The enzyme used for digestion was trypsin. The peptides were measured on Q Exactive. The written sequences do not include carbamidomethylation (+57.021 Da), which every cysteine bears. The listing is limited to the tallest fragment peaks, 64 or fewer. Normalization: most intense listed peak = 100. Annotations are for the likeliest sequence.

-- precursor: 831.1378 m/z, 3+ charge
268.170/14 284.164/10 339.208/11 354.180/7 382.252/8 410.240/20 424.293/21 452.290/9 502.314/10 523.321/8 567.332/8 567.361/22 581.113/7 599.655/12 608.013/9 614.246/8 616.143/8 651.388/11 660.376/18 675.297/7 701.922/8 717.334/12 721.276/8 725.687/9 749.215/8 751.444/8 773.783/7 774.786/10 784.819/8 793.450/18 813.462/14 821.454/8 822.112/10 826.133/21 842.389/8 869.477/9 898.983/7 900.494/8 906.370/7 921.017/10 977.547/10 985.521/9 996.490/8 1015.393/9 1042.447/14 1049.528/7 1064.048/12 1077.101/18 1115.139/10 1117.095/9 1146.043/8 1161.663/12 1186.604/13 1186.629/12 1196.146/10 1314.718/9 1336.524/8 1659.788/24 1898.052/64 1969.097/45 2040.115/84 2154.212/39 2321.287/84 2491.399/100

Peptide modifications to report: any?
Nope.

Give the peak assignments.
b3 at 268.170 | b4 at 339.208 | a5 at 424.293 | b5 at 452.290 | b6 at 523.321 | b8 at 651.388 | y6 at 660.376 | b15^2 at 701.922 | b17-NH3^2 at 793.450 | y15^2 at 813.462 | y17^2 at 921.017 | y21^2 at 1077.101 | y11 at 1186.604 | y12 at 1314.718 | y18 at 1898.052 | y19 at 1969.097 | y20 at 2040.115 | y23 at 2321.287 | parent at 2491.399

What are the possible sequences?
{"LGPALAAGNTVVLKPAEQTPMTALK": 0.99}

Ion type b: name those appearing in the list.
b3, b4, b5, b6, b8 and b15.